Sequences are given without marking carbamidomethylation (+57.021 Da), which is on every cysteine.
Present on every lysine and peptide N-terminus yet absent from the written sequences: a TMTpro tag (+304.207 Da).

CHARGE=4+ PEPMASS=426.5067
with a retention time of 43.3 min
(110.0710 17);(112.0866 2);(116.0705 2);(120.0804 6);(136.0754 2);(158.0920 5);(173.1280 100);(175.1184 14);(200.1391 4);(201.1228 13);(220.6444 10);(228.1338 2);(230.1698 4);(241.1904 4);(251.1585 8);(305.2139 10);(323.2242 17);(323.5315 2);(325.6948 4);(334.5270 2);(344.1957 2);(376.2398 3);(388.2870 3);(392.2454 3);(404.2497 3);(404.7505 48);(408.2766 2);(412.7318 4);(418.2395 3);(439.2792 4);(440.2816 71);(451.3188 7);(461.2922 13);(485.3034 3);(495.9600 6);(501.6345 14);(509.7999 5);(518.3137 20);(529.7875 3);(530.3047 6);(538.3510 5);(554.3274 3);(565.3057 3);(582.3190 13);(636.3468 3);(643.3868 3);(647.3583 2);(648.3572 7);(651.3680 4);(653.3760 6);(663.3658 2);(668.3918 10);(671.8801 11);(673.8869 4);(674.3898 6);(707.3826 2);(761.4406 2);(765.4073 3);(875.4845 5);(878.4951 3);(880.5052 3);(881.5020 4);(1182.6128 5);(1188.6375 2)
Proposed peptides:
- SLYNLGGSKR	confident, 99%
PTMs: only the fixed ones; Formula: C63[13C]14H129N17[15N]4O21; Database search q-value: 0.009; Source protein: Keratin, type II cytoskeletal 5 (KRT5, P13647); Position in protein: 64-73
Fragment annotation: immonium R-NH3 (112.0866); immonium Y (136.0754); y1-NH3 (158.0920); y1 (175.1184); internal LGG (228.1338); tag ion (305.2139); y4²⁺ (376.2398); b1 (392.2454); y5²⁺ (404.7505); y6²⁺ (461.2922); y7-NH3²⁺ (509.7999); y7²⁺ (518.3137); b3 (668.3918); b4-NH3 (765.4073); b5-NH3 (878.4951)

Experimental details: Source species: Homo sapiens. Digestion was done with trypsin. Instrument: Orbitrap Exploris 480; fragmentation: HCD.